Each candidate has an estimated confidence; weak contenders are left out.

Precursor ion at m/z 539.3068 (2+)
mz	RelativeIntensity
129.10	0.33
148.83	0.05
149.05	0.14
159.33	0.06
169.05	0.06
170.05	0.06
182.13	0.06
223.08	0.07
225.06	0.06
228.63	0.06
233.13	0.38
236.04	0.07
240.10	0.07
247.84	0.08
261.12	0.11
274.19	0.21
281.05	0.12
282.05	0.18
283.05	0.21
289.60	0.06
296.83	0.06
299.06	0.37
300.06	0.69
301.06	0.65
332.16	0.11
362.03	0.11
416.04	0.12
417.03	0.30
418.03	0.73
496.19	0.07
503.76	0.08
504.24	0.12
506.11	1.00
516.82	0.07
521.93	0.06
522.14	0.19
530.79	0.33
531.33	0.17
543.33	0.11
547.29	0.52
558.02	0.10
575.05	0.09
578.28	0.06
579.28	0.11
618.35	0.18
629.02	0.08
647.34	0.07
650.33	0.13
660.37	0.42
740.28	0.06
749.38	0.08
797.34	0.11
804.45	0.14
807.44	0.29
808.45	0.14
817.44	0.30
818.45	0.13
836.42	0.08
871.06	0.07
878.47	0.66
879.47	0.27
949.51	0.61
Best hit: KAAFLGSEVR, secure
Mass error: +1.1 ppm; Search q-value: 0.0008; Source protein: Cytochrome b-c1 complex subunit 1, mitochondrial (COR1, P07256); Location: 241-250; Residues whose order the peaks leave open: G6-E8, V9-R10
Annotation: b2-H2O = 182.13, y2 = 274.19, precursor-NH3^2 = 530.79, b5 = 531.33, y5 = 547.29, y6 = 660.37, y7 = 807.44, y8 = 878.47, y9 = 949.51

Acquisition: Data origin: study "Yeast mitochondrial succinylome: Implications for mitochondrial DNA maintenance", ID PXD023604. The sample is from Saccharomyces cerevisiae. The study maps lysine succinylation of proteins in purified mitochondria of Saccharomyces cerevisiae. Mitoplasts from wild type and an LSC1 deletion strain (succinyl-CoA ligase subunit) were analysed in biological triplicates, with anti-succinyllysine enrichment and a protein background aliquot. The sample: material: mitochondria (mitoplasts); genotype: wild type; extract: anti-succinyllysine enrichment. Proteins were digested with trypsin. Fragmentation by HCD; spectra measured on LTQ Orbitrap Elite.